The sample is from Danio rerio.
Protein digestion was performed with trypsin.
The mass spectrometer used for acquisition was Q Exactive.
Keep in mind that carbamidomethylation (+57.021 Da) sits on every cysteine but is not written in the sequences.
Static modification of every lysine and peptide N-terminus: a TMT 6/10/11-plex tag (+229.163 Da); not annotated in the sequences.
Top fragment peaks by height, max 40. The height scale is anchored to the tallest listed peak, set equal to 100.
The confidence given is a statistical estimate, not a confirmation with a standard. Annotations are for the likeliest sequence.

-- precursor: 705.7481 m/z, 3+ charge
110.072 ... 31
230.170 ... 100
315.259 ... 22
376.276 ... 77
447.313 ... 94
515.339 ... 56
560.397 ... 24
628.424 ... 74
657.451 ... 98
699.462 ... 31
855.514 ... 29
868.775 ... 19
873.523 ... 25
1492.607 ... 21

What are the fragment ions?
376.276 [y1 +K] | 447.313 [y2 +A] | 560.397 [y3 +I] | 657.451 [y4 +P] | 515.339 [b3 +IAT] | 628.424 [b4 +L] | 699.462 [b5 +A] | 873.523 [b7 +SS] | 855.514 [b7-H2O] | 315.259 [a1] | 230.170 [cleaved tag]

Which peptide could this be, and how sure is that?
  IATLASSLEGGQTPIAK, probability 0.99

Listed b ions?
b3, b4, b5 and b7.

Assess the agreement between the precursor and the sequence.
Against the calculated m/z of 705.7524, the error is -6.0 ppm.

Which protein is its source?
Sodium/potassium-transporting ATPase subunit alpha (atp1a1a.4, Q90X33), residues 271 to 287.

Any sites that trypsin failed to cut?
Zero missed sites.